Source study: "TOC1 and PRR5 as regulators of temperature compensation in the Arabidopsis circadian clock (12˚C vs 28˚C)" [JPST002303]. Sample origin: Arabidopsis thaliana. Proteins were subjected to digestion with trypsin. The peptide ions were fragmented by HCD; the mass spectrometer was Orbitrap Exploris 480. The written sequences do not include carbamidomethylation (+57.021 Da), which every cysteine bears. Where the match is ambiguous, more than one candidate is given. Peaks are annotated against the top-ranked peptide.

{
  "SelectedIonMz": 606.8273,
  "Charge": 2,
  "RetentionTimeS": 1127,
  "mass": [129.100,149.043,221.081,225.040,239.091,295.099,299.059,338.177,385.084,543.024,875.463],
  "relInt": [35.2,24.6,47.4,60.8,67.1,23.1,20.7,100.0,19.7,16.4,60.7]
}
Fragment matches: {"y2 +YR": 338.177, "b8": 875.463}
Potential peptides: {"KRGVGVYDYR": "60%"}